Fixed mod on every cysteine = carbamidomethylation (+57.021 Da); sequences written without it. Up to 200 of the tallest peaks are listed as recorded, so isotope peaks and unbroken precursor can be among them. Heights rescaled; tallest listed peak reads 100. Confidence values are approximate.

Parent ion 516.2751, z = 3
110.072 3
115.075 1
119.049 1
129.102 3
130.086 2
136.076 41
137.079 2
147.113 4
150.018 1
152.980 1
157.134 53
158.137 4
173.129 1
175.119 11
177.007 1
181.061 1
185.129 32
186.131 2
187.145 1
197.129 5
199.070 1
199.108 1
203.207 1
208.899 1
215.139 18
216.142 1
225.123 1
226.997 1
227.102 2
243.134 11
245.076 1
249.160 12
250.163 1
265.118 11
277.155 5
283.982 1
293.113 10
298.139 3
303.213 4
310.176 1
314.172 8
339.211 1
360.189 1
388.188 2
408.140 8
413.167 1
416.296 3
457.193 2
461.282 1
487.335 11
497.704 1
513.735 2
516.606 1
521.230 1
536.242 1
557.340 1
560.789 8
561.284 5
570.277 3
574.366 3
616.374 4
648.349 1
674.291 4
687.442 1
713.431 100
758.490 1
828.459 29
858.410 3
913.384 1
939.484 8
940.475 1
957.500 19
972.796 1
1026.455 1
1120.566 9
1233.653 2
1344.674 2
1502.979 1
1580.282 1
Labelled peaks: y_1 175.119 | y_2 303.213 | y_3 416.296 | y_4 487.335 | y_5 616.374 | y_6 713.431 | y_7 828.459 | y_8 957.500 | y_9 1120.566 | y_9^2 560.789 | y_10 1233.653 | b_2 185.129 | b_3 314.172 | y_8-H2O 939.484 | y_8-NH3 940.475 | y_11-H2O 1344.674 | a_2 157.134 | int PE-CO 199.108 | int LE-CO 215.139 | int LE-H2O 225.123 | int PE 227.102 | int LE 243.134 | int ED 245.076 | int LY-CO 249.160 | int YE-CO 265.118 | int LY 277.155 | int YE 293.113 | int PEA 298.139 | int YED 408.140 | int DPEA 413.167 | Imm-Y 136.076 | Imm-Y isotope 137.079 | a_2 isotope 158.137 | b_2 isotope 186.131 | int LE-CO isotope 216.142 | int LY-CO isotope 250.163
Proposed peptide: ALELYEDPEAIKR
Posterior probability: 99%
Next best: none
Modified residues: none
Molecular formula: C69H111N17O23
Calculated mass: 1545.8039 Da
Precursor mass error: -0.3 ppm
Intensity explained: 87%
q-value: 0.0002
Observed mass: 1545.803 Da
Residues the ladder does not order: A1-L2

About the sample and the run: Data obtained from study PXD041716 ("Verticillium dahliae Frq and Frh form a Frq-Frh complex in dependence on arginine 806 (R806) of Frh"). The sample under study is from Verticillium dahliae JR2. Sample conditions: strain: JR2; material: mycelium; medium: simulated xylem medium; time: 2 days; extract: GFP pull-down eluate. Peptides were produced with trypsin as the protease. Instrument for these spectra: Q Exactive HF. Fragment m/z values are singly charged equivalents where a charge could be assigned, and as recorded otherwise.